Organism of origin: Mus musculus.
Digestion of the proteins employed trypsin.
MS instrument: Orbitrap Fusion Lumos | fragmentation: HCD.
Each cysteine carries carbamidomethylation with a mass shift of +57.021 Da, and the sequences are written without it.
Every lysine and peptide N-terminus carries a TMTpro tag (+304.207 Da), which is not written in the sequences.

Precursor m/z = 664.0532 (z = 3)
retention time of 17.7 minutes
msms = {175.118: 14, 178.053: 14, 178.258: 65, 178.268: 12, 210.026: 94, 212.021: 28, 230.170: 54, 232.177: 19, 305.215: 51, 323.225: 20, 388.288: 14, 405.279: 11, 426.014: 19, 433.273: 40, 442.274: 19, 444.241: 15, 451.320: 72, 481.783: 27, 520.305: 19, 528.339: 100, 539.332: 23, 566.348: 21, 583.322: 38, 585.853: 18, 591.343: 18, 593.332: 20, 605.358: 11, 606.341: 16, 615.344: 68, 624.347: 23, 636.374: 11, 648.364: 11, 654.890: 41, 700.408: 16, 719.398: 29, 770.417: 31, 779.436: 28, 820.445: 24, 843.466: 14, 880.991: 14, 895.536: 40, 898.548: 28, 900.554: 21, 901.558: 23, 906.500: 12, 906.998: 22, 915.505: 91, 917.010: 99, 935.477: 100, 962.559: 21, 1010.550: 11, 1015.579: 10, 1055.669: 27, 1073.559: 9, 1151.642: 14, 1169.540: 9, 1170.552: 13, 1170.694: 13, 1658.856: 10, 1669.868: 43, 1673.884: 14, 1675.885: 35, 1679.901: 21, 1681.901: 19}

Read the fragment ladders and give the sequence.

The precursor appears at m/z 664.0532 with charge 3+; its neutral mass is 1989.138 Da.

y series | from C-terminus | start H2O + H+ (19.018):
y1 451.320: +432.302 = K(+304.21)
y2 566.348: +115.028 = D
y4 1055.669: +489.321 = a gap consistent with G + K(+304.21)
y5 1170.694: +115.025 = maybe D
From the last y ion to the intact peptide (MH+): 819.45 = a gap that this step does not resolve

b ladder (N-terminus first), start = proton (1.007):
b1 433.273: +432.266 = Q with the terminal +304.21
b2 520.305: +87.032 = S
b3 591.343: +71.038 = A
b4 648.364: +57.021 = G
b5 719.398: +71.034 = A
b6 820.445: +101.047 = T
b7 935.477: +115.032 = maybe D

So far the sequence reads QSAGAT[115.032 Da][489.321 Da]DK, with masses in place of the unread parts.

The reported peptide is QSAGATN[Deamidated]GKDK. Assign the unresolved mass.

The gap of 115.032 is N[Deamidated], calculated 115.027.
The gap of 489.321 is GK[TMTpro], calculated 489.324.
Calculated mass 1989.131 Da; observed 1989.138 Da.

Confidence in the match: almost certain
Assigned peaks: {"305.22": "tag ion", "405.28": "a1", "433.27": "b1", "451.32": "y1", "520.31": "b2", "528.34": "y4++", "566.35": "y2", "585.85": "y5++", "591.34": "b3", "605.36": "internal N[Deamidated]GK", "636.37": "y6++", "648.36": "b4", "700.41": "y8++", "719.40": "b5", "770.42": "b10++", "779.44": "y10++", "820.45": "b6", "935.48": "b7", "1055.67": "y4", "1170.69": "y5"}